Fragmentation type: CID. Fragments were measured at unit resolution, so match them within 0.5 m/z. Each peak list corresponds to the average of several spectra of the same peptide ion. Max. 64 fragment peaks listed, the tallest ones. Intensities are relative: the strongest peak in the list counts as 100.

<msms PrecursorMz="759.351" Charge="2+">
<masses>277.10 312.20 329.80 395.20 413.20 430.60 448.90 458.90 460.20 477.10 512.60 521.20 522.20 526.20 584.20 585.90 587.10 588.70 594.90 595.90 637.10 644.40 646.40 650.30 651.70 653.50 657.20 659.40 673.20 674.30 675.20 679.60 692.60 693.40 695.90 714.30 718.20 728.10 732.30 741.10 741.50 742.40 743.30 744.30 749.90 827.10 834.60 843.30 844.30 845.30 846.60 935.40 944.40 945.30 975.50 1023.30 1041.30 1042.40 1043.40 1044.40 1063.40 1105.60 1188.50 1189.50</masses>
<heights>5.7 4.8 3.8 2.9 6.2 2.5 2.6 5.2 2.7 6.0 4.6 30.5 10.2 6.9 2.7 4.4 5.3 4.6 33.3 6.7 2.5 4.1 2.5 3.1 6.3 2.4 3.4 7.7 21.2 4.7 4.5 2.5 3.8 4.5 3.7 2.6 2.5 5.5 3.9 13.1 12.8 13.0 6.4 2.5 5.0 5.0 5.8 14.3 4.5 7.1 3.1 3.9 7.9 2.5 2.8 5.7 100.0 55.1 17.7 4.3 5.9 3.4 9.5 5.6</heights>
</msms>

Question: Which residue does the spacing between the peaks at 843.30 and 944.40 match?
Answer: The difference is 101.10, which corresponds to threonine (T), residue mass 101.05.

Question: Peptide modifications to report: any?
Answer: Yes; oxidation on M9.

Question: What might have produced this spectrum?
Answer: EAEFPTGIM(+15.99)LEQH
Reliability: secure, 99%
Could also be: none in contention

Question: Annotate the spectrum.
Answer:
477.10,b4
521.20,y9++
526.20,y4
594.90,y10++
657.20,b6-H2O
673.20,y5
674.30,y5 iso1
714.30,b7-H2O
732.30,b7
843.30,y7
844.30,y7 iso1
845.30,b8
944.40,y8
945.30,y8 iso1
1041.30,y9
1042.40,y9 iso1
1188.50,y10
1189.50,y10 iso1